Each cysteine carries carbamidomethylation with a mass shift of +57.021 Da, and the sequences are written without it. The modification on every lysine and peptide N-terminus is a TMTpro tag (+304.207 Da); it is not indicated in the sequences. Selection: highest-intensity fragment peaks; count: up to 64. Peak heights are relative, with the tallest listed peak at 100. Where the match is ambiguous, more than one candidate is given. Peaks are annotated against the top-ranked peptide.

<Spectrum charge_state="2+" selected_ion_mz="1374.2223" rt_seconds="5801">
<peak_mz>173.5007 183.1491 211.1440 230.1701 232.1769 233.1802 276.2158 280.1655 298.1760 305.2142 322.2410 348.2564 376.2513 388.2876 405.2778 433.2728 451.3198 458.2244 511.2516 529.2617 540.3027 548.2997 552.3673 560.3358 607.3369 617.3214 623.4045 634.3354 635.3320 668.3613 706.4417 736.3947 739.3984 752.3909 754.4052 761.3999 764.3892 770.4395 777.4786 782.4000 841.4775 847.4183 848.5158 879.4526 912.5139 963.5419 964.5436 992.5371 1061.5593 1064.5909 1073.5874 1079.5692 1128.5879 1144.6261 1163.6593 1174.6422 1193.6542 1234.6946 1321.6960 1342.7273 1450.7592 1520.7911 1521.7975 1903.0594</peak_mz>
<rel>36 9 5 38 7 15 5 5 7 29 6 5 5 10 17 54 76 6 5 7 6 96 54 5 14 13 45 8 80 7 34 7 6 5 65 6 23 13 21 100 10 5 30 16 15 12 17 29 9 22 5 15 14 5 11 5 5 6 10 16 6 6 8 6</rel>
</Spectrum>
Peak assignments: y(1) = 451.3198, y(2) = 552.3673, y(3) = 623.4045, y(4) = 770.4395, y(5) = 841.4775, y(6) = 912.5139, y(8) = 1128.5879, b(1) = 433.2728, b(2) = 548.2997, b(3) = 635.3320, b(4) = 782.4000, b(5) = 879.4526, b(6) = 992.5371, b(7) = 1079.5692, b(9) = 1321.6960, b(11) = 1520.7911, y(4)-CH4SO = 706.4417, y(5)-CH4SO = 777.4786, y(6)-CH4SO = 848.5158, y(7)-CH4SO = 963.5419, y(8)-CH4SO = 1064.5909, y(9)-CH4SO = 1163.6593, y(10)-CH4SO = 1234.6946, b(3)-H2O = 617.3214, b(4)-H2O = 764.3892, b(7)-H2O = 1061.5593, b(8)-H2O = 1174.6422, a(1) = 405.2778, a(3) = 607.3369, a(4) = 754.4052, a(6) = 964.5436, internal PI-CO = 183.1491, internal PI = 211.1440, internal PIS-H2O = 280.1655, internal PIS = 298.1760, internal SLEQ = 458.2244, internal PISLE = 540.3027, internal PISLEQ = 668.3613, tag ion = 305.2142, b(11) iso1 = 1521.7975
Top candidate: QDSFPISLEQAVTDAAM(ox)ATK 99%
Mass error: -1.6 ppm | Matched intensity: 82% | Bond coverage: 16 of 19 | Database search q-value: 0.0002 | Protein match: Microtubule-associated protein 2 (Map2, P15146) | Residues: 496-515 | Protein's organism: Rattus norvegicus

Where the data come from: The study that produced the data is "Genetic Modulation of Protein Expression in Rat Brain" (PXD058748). The sample derives from Rattus norvegicus. For digestion, trypsin was used. Fragmentation: HCD; instrument: Orbitrap Fusion.